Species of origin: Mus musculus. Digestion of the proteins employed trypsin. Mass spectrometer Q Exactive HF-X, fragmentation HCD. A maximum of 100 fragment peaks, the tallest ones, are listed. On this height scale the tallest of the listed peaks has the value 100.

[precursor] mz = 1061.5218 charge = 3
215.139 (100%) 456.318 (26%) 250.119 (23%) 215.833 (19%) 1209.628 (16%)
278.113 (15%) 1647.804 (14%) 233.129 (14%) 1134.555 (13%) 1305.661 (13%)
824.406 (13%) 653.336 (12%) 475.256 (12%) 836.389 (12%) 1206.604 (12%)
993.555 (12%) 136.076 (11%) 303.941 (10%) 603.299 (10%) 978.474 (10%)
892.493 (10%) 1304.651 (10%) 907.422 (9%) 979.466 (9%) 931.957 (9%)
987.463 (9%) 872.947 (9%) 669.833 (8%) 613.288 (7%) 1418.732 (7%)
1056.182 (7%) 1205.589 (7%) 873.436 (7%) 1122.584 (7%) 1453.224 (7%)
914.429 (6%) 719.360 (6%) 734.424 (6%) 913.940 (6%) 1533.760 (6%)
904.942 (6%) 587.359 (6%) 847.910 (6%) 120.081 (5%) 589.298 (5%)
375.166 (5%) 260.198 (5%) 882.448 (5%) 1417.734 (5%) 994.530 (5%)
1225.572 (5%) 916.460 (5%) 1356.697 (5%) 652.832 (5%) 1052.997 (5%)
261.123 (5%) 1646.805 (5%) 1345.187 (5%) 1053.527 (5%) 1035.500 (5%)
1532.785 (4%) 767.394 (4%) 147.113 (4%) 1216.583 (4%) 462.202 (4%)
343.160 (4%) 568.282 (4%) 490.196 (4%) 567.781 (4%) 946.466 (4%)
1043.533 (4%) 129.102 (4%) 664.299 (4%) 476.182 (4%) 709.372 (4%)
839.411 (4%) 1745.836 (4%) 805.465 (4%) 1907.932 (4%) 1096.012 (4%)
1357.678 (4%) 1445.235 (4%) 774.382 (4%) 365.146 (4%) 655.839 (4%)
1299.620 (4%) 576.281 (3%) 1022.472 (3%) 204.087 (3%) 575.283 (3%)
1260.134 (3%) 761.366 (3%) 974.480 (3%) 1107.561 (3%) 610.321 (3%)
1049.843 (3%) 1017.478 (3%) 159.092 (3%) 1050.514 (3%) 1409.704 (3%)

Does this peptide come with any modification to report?
No modification to report.

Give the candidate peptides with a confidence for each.
NYSEGLSVHTHIVSTSNFSETSAFMPVLK
Match confidence: very high

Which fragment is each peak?
120.081  Imm-F
129.102  y1-H2O+
136.076  Imm-Y
147.113  y1+
250.119  a2+
260.198  y2+
278.113  b2+
365.146  b3+
456.318  y4+
476.182  b4-H2O+
587.359  y5+
613.288  b11++
664.299  b6+
669.833  b12++
719.360  b13++
734.424  y6+
805.465  y7+
847.910  b16-H2O++
873.436  y16++
892.493  y8+
904.942  b17-H2O++
913.940  b17++
914.429  y17-NH3++
978.474  b18-H2O++
987.463  b9+
993.555  y9+
1022.472  b19-NH3++
1122.584  y10+
1209.628  y11+
1225.572  b11+
1260.134  y23++
1345.187  y25++
1356.697  y12+
1409.704  y26++
1453.224  y27++
1745.836  y16+
Probably co-isolated: AVEHADGGVAAGVAVLDNPYPV/2 at m/z 1061.03, with y2+ 215.139, y4+ 475.256, y5+ 589.298, b9+ 836.389, b10+ 907.422, b13+ 1134.555, b14+ 1205.589, b18+ 1646.805